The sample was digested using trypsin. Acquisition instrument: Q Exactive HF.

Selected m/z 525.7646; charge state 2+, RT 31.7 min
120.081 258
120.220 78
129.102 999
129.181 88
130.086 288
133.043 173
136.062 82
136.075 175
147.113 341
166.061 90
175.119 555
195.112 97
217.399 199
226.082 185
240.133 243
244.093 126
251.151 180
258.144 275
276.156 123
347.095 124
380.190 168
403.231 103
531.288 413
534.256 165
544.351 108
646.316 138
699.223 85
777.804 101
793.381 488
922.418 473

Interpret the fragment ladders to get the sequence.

Precursor m/z 525.7646, charge 2+, neutral mass 1049.515 Da.

y fragments, read from the C-terminus, starting with one water and one proton (19.018):
y1 175.119: +156.101 = R
y3 403.231: +228.112 = possibly D + L/I, or E + V, or M + P (order not shown)
y4 531.288: +128.057 = Q
y5 646.316: +115.028 = D
y6 793.381: +147.065 = F
y7 922.418: +129.037 = E
Final y -> MH+: 128.10 = K

Reading, N- to C-terminus: KEFDQ<gap 228.112>R (unresolved stretches are given as masses).

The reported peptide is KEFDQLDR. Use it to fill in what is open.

- LD: calculated 228.111, observed 228.112
Its calculated mass is 1049.514 Da, and the precursor gives 1049.515.

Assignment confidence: confident
Assignments: 175.119 is y1, 403.231 is y3, 531.288 is y4, 646.316 is y5, 793.381 is y6, 922.418 is y7, 258.144 is b2, 240.133 is b2-H2O, 244.093 is internal DQ, 120.081 is imm. F